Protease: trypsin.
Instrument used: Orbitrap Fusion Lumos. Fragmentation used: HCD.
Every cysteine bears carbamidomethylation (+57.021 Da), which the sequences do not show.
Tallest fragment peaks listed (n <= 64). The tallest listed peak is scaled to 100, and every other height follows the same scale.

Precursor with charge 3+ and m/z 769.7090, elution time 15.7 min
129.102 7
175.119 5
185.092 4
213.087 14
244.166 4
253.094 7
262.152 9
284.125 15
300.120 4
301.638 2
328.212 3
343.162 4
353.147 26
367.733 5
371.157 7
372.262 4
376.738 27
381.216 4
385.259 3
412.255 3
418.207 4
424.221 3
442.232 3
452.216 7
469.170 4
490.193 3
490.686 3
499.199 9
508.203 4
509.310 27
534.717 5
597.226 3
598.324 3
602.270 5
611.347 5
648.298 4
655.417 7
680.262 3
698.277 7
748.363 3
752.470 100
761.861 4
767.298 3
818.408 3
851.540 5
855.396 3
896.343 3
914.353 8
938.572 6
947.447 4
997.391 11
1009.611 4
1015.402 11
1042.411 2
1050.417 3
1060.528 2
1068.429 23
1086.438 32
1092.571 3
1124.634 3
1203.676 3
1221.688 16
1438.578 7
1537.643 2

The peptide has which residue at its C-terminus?
It is lysine (K).

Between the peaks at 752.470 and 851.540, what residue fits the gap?
With a residue mass of 99.068, valine (V) matches the gap of 99.070.

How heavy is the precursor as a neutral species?
2306.105 Da; that is (m/z − 1.00728) times 3.

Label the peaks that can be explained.
244.166 y2, 372.262 y3, 655.417 y6, 328.212 y6++, 752.470 y7, 376.738 y7++, 851.540 y8, 938.572 y9, 1009.611 y10, 1124.634 y11, 1221.688 y12, 611.347 y12++, 253.094 b2, 469.170 b4, 597.226 b5, 698.277 b6, 914.353 b8, 1015.402 b9, 508.203 b9++, 1086.438 b10, 129.102 y1-H2O, 367.733 y7-H2O++, 1203.676 y12-H2O, 680.262 b6-H2O, 767.298 b7-H2O, 896.343 b8-H2O, 997.391 b9-H2O, 499.199 b9-H2O++, 1068.429 b10-H2O, 534.717 b10-H2O++, 1438.578 b14-H2O, 1537.643 b15-H2O, 185.092 internal-PS, 213.087 internal-PD, 284.125 internal-APD, 371.157 internal-PDAS, 381.216 internal-SVPP, 412.255 internal-PSVK, 509.310 internal-PPSVK

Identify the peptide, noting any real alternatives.
DHTDQTSETAPDASVPPSVKPK
Probability correct: 99%

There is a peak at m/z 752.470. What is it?
The ion y7 accounts for m/z 752.470: the last 7 residues (PPSVKPK), charge 1+.

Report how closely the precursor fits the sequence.
The error is +1.1 ppm relative to the theoretical m/z of 769.7082.